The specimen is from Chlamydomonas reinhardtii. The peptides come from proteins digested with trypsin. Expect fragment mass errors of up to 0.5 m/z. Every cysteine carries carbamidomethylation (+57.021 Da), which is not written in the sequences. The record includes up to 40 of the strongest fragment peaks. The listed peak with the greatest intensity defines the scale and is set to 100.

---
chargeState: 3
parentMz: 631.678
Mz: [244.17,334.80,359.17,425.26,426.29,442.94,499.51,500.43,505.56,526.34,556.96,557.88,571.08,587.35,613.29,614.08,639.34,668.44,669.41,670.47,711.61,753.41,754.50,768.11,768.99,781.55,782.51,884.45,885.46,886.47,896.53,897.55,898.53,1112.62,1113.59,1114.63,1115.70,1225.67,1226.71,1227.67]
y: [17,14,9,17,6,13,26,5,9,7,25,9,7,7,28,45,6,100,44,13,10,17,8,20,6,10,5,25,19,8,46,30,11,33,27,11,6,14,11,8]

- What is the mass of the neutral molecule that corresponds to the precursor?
  Neutral mass = 3 × (m/z − 1.00728) = 1892.012 Da.

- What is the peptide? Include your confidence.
  TPPMVLNMLDLPVLDPK
How sure: 0.99
Runners-up: n/a

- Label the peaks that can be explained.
  244.17: y2
334.80: y6^2
359.17: y3
442.94: b8^2
499.51: b9^2
505.56: y9^2
526.34: b5
556.96: b10^2
571.08: y10^2
613.29: b11^2
639.34: b6
668.44: y6
669.41: y6 13C
711.61: b13^2
753.41: b7
754.50: b7 13C
768.11: b14^2
781.55: y7
782.51: y7 13C
884.45: b8
896.53: y8 or y16^2
1112.62: b10
1113.59: b10 13C
1225.67: b11
1226.71: b11 13C